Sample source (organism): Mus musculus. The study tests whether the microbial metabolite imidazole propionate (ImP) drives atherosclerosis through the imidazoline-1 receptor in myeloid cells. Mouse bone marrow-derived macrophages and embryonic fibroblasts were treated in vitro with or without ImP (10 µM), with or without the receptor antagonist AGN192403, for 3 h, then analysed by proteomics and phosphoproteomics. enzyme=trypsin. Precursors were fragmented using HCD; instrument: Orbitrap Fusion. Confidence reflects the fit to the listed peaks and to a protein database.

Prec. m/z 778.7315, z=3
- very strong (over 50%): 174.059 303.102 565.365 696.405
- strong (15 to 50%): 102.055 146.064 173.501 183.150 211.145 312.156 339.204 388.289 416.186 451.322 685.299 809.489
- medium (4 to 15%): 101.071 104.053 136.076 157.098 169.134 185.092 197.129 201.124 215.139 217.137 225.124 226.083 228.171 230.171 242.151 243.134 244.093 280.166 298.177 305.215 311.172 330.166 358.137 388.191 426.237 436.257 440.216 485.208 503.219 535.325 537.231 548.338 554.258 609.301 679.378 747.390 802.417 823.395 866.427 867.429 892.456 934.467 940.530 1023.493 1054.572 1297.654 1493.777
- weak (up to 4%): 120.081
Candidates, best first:
1. (ac)-MELSPLQPVNENMLMNK(tmtpro): secure, 99%
Theoretical neutral mass: 2333.1754 Da
Mass error: -1.2 ppm
Explained intensity: 87%
Bonds covered: 12 of 16
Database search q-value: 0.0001
Taxon: Mus musculus
Observed mass: 2333.173 Da
Order not fixed by the main ion series: P5-Q7, P8-V9, N10-E11
Assignments: 101.071 immonium Q, 102.055 immonium E, 104.053 immonium M, 146.064 a1, 157.098 int(SP-CO), 169.134 int(PV-CO), 174.059 b1, 183.150 int(PL-CO), 185.092 int(SP), 197.129 int(PV), 201.124 int(LS), 211.145 int(PL), 215.139 int(EL-CO), 225.124 int(EL-H2O), 226.083 int(NE-H2O), 242.151 int(LQ), 243.134 int(EL), 244.093 int(NE), 280.166 int(LSP-H2O), 298.177 int(LSP), 303.102 b2, 305.215 intact tag, 311.172 int(PVN), 312.156 int(ELS-H2O), 330.166 int(ELS), 339.204 int(PLQ), 358.137 int(NEN), 388.191 a3, 416.186 b3, 426.237 int(SPLQ), 436.257 int(PLQP), 440.216 int(PVNE), 451.322 y1, 485.208 b4-H2O, 503.219 b4, 535.325 int(PLQPV), 548.338 y2-NH3, 554.258 int(PVNEN), 565.365 y2, 679.378 y3-NH3, 685.299 int(PVNENM), 696.405 y3, 747.390 y10++, 802.417 y11-H2O++, 809.489 y4, 940.530 y5, 1054.572 y6, 1297.654 y8, 1493.777 y10